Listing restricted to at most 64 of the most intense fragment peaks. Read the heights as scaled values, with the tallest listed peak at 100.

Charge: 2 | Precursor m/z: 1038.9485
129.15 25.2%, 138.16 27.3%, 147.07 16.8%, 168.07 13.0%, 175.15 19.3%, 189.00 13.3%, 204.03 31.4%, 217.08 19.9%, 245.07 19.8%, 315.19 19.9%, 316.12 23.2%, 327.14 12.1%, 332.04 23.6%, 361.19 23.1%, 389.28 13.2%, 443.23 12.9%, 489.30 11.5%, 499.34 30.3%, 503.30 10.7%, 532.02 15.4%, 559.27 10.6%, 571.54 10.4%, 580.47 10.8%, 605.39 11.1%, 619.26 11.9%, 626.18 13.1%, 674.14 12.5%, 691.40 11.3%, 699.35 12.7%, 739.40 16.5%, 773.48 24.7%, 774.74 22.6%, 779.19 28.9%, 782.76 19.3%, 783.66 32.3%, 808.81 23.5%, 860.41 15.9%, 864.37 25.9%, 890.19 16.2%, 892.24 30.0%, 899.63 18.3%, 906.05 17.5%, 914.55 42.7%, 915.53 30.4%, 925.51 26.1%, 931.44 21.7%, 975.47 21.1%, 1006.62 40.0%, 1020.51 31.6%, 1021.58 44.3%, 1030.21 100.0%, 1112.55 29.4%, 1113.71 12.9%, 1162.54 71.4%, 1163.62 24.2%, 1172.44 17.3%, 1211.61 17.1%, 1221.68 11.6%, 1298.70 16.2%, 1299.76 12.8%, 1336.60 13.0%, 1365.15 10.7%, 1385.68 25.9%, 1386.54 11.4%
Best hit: SEDEAGCSSVDEESYKTLK (confidence 99%)
Formula: C84H133N21O38S
Theoretical neutral mass: 2075.8841 Da
Precursor mass error: -0.8 ppm
Intensity explained: 34%
Bonds covered: 12 of 18
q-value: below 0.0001
Explained peaks: 147.07 y1, 361.19 y3, 489.30 y4, 739.40 y6, 1112.55 y9, 1211.61 y10, 1298.70 y11, 1385.68 y12, 773.48 y14(2+), 808.81 y15(2+), 217.08 b2, 332.04 b3, 532.02 b5, 779.19 b8, 129.15 y1-H2O, 674.14 b7-H2O, 189.00 a2, 1030.21 precursor-H2O(2+), 1113.71 y9 13C, 1299.76 y11 13C, 1386.54 y12 13C

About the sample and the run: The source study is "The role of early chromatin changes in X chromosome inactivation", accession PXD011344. The specimen is from Mus musculus. Recorded for this sample: strain: TX1072 female embryonic stem cell line or derived clone; material: embryonic stem cell nuclear extract; extract: anti-FLAG immunoprecipitation, on-bead digest. Enzyme used for proteolysis: trypsin. Mass spectrometer Orbitrap Fusion, fragmentation HCD. Fragments were measured at unit resolution, so match them within 0.5 m/z.